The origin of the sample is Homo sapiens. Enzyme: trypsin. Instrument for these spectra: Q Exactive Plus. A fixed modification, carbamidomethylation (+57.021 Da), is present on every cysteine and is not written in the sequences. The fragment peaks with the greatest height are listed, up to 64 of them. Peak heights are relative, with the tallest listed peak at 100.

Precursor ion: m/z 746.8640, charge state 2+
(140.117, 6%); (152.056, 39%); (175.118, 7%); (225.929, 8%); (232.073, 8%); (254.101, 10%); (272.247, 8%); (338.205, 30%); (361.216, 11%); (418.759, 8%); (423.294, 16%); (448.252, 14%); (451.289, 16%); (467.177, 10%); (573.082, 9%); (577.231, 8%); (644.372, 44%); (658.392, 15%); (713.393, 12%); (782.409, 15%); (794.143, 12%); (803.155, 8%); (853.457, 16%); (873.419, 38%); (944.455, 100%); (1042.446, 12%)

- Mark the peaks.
  175.118,y_1
361.216,y_3
448.252,y_4
644.372,y_6
1042.446,y_9
338.205,b_3
451.289,b_4
713.393,y_7-H3PO4
873.419,y_8-H3PO4
944.455,y_9-H3PO4
423.294,a_4
232.073,internal AC

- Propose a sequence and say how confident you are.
  [-17.0265]-QILIACS[+79.9663]PVSSVR
ID confidence: 99%
Next best: none in contention

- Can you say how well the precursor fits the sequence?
  Theory gives m/z 746.8651; the error is then -1.5 ppm.

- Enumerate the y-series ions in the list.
  y1, y3, y4, y6 and y9.